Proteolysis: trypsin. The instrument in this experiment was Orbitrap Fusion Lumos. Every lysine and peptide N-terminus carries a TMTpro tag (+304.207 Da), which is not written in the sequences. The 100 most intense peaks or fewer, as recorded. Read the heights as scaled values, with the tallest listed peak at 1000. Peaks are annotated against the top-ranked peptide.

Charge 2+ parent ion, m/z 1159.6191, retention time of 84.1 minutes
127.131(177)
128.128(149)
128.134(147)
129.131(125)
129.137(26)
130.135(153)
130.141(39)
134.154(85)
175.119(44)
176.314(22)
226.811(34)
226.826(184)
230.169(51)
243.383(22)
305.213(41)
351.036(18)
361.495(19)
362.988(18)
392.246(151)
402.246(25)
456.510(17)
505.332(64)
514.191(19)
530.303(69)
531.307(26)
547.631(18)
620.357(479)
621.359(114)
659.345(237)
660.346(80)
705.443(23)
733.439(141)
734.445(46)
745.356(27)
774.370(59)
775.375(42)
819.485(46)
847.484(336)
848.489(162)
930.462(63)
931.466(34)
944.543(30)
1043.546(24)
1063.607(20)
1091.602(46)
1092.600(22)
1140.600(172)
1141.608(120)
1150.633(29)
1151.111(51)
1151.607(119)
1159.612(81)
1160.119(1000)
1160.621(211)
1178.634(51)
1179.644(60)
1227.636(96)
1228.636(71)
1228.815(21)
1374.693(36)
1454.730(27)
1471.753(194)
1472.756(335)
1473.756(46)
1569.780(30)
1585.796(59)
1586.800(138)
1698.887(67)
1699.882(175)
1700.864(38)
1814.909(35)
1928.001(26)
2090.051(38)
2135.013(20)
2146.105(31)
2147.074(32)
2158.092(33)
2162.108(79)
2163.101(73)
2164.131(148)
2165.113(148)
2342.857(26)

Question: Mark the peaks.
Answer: 620.357 b3, 847.484 b5, 1472.756 y13 isotope, 659.345 y5, 1471.753 y13, 127.131 tag reporter, 1140.600 y10, 848.489 b5 isotope, 130.135 tag reporter, 392.246 b1, 128.128 tag reporter, 128.134 tag reporter, 733.439 b4, 129.131 tag reporter, 1141.608 y10 isotope, 1151.607 precursor-NH3^2+ isotope, 621.359 b3 isotope, 1227.636 y11, 134.154 tag reporter, 1159.612 precursor^2+, 660.346 y5 isotope, 1228.636 y11 isotope, 530.303 y4, 1698.887 y15, 505.332 b2, 930.462 y8, 1179.644 b8 isotope, 774.370 y6, 1585.796 y14, 1178.634 b8, 1151.111 precursor-NH3^2+, 1473.756 y13 2nd isotope, 734.445 b4 isotope, 819.485 a5, 1091.602 b7, 175.119 y1, 775.375 y6 isotope, 305.213 whole tag, 130.141 tag reporter, 1374.693 y12, 931.466 y8 isotope, 944.543 b6, 1454.730 y13-NH3, 129.137 tag reporter, 531.307 y4 isotope, 402.246 y3, 1043.546 y9, 705.443 a4, 1092.600 b7 isotope, 1063.607 a7

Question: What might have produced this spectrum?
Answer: {"SLDINPFSPIGVDEQQVR": "99%"}

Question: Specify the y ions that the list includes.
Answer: y1, y3, y4, y5, y6, y8, y9, y10, y11, y12, y13, y14 and y15.